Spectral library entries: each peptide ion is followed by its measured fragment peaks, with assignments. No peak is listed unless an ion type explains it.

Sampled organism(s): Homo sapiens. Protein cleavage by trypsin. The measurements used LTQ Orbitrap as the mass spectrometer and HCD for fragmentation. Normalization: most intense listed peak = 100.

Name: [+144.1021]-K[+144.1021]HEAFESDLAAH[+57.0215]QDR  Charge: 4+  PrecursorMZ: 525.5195
110.071 69 imm(H)
120.081 68 imm(F)
145.108 15 tag ion
158.092 17 y1-NH3
175.119 92 y1
266.124 13 int(AH[+57.0215])
277.118 10 int(FE)
277.690 27 b2++
290.146 14 y2
306.645 15 y4++
342.164 13 y5++
342.210 18 b3++
377.684 12 y6++
377.729 46 b4++
400.194 22 y10+++
401.178 13 y3-NH3
418.204 93 y3
434.226 14 y7++
451.264 26 b5++
515.781 21 b6++
607.807 12 b8-H2O++
608.311 14 b8-H2O++ iso1
612.284 55 y4
616.813 91 b8++
617.315 100 b8++ iso1
673.306 9 y11++
673.358 12 b9++
673.811 14 y11++ iso1
683.322 45 y5
754.357 19 y6
Probability correct: 90%